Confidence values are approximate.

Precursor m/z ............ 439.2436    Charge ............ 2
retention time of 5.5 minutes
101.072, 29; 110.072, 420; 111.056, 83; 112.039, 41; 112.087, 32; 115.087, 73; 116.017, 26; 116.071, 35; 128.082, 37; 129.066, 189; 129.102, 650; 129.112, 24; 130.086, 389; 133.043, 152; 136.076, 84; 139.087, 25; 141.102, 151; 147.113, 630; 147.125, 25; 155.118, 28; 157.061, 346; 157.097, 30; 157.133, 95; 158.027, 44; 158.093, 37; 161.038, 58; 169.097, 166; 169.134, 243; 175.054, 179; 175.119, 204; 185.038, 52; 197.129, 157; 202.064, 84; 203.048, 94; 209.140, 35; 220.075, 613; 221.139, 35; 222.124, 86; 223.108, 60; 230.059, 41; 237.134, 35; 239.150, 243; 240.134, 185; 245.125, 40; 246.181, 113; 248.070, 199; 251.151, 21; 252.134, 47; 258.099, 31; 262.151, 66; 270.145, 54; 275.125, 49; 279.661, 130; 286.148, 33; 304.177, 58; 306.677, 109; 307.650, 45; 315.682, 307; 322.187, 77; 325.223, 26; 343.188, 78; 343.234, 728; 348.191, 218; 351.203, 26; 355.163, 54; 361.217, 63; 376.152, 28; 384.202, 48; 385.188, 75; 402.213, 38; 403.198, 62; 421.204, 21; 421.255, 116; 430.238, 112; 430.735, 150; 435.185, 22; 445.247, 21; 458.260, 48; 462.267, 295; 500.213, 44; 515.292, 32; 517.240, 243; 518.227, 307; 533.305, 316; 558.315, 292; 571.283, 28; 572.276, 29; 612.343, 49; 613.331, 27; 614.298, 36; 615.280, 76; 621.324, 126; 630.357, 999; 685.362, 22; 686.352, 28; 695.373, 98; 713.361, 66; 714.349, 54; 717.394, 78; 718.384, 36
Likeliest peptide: QKYDPVK 99%
Chemical formula: C40H64N10O12; Monoisotopic mass: 876.4705 Da; Bond coverage: 5 of 6; Protein match: Mr19,000 outer arm dynein light chain (CHLRE_12g527750v5, O04355); Organism: Chlamydomonas reinhardtii
Assigned peaks: a1 at 101.072; y1-H2O at 129.102; y1-NH3 at 130.086; Y immonium at 136.076; y1 at 147.113; b2-H2O at 239.150; b2-NH3 at 240.134; y2 at 246.181; b5-H2O^2+ at 307.650; y3-H2O at 325.223; y3 at 343.234; YDP internal at 376.152; b3-H2O at 402.213; b3-NH3 at 403.198; prec-H2O^2+ at 430.238; y4 at 458.260; b4-H2O at 517.240; b4-NH3 at 518.227; b5-H2O at 614.298; b5-NH3 at 615.280; y5 at 621.324; b6-H2O at 713.361; b6-NH3 at 714.349

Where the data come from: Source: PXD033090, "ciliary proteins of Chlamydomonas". Species: Chlamydomonas reinhardtii. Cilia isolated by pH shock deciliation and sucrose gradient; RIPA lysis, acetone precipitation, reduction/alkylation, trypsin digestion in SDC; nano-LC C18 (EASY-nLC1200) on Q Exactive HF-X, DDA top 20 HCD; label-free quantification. Experimental condition: strain: 21gr (CC-1690, mt+); genotype: wild type; material: cilia. The peptides result from digestion with trypsin. The fragmentation method was HCD.